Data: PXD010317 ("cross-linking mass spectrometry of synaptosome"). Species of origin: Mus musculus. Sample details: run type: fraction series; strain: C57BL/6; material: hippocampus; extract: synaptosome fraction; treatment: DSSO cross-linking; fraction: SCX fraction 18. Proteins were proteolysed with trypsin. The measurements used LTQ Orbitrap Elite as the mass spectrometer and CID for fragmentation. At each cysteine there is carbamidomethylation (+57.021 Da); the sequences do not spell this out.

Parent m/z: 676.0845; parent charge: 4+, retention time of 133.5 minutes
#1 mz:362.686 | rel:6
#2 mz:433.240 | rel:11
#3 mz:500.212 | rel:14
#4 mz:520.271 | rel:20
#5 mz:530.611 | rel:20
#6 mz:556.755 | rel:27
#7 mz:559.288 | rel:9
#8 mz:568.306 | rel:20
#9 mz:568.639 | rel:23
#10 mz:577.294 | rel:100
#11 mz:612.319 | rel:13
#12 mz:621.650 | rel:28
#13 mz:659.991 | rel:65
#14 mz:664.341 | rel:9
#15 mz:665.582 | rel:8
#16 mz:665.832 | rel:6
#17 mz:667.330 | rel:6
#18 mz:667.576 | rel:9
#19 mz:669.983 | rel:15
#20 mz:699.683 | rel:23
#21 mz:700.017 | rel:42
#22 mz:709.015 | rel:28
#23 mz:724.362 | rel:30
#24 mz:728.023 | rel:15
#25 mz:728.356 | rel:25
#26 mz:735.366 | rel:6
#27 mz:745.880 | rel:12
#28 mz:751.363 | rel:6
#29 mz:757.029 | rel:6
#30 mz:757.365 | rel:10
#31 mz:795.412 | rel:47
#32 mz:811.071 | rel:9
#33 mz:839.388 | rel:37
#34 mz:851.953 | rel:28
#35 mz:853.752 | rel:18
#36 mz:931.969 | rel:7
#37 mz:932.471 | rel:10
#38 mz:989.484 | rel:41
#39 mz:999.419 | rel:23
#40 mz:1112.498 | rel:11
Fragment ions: none
Best match: no reliable match
Observed mass: 2700.309 Da